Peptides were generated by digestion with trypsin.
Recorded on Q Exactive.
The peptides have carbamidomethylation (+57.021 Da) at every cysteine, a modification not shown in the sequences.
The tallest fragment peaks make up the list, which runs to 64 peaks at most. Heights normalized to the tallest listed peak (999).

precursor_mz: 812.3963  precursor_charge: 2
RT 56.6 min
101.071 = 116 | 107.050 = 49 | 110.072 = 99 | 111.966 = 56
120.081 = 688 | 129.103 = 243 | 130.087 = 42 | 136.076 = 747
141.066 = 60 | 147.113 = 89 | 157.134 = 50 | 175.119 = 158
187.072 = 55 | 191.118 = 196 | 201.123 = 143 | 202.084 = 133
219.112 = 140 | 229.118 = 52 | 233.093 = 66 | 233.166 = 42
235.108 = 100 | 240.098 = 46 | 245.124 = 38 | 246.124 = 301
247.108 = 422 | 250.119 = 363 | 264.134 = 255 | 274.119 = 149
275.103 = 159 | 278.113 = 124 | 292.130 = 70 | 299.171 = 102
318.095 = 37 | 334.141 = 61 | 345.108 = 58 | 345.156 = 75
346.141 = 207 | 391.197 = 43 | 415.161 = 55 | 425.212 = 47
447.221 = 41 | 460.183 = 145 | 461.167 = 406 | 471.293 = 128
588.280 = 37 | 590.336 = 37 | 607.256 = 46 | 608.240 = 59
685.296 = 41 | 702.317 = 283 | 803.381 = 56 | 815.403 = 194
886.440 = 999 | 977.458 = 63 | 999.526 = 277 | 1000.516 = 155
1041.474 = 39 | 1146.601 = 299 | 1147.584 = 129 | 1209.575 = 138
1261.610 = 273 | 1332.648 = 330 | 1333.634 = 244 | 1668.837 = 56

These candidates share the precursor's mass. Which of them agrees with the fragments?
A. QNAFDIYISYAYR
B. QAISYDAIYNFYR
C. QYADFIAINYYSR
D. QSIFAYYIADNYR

C. Compare the matched b and y ions: 1 for A, 1 for B, 11 for C and 1 for D.

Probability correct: 99%
Fragment annotation:
101.071  a1
120.081  Imm-F
136.076  Imm-Y
175.119  y1
187.072  int. AD
235.108  int. YA
245.124  y2-17
250.119  int. NY-28
264.134  a2
274.119  b2-18
275.103  b2-17
278.113  int. NY
292.130  b2
299.171  int. AIN
334.141  int. ADF
345.156  b3-18
346.141  b3-17
391.197  int. INY
425.212  y3
447.221  int. ADFI
460.183  b4-18
461.167  b4-17
588.280  y4
607.256  b5-18
608.240  b5-17
685.296  y5-17
702.317  y5
803.381  prec-18^2
815.403  y6
886.440  y7
999.526  y8
1146.601  y9
1261.610  y10
1332.648  y11